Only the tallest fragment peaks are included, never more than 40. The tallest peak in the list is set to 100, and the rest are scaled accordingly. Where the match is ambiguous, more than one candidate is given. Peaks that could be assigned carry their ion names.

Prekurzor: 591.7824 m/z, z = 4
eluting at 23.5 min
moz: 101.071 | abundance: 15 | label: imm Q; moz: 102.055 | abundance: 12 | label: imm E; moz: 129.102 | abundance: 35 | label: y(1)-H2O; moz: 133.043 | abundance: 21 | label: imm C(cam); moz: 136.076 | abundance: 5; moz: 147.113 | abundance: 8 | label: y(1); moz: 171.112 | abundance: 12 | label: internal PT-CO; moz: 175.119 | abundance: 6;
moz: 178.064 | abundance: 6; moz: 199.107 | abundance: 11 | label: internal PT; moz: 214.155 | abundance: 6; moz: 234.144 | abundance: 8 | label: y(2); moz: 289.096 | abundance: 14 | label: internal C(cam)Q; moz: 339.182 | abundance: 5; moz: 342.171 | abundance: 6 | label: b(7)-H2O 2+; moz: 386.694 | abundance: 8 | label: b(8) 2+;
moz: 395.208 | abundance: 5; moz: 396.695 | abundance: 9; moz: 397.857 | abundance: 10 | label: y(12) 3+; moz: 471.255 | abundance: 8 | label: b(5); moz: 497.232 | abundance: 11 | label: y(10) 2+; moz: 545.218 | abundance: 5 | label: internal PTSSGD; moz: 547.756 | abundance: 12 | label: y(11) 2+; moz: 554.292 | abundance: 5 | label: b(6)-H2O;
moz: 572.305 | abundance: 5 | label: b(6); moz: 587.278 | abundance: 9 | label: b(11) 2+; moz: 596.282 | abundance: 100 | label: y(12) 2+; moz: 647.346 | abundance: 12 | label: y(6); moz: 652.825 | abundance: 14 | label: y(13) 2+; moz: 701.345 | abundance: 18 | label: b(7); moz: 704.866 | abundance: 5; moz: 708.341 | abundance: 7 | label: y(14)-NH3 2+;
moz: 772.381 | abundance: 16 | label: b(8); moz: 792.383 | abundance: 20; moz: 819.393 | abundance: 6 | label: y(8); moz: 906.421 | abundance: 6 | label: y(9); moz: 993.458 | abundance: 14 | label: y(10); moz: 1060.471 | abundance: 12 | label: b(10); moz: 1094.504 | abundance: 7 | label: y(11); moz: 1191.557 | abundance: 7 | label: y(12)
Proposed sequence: KAEAATEAC(cam)QLPTSSGDAGRESK (almost certain)
PTMs: carbamidomethylation on C9 | Theoretical neutral mass: 2363.1023 Da | Error: -0.8 ppm | Intensity explained: 87% | Bond coverage: 13 of 22 | Protein: DCN1-like protein 3 (DCUN1D3, Q8IWE4) | Location: 58-80 | Organism: Homo sapiens | Precursor neutral mass: 2363.100 Da

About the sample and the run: This one is from Homo sapiens. Conditions of this sample: method: strong cation exchange fractionation; extract: strong cation exchange peptide fraction; fraction: SCX fraction 4. Digest: trypsin. Method used for fragmentation: HCD.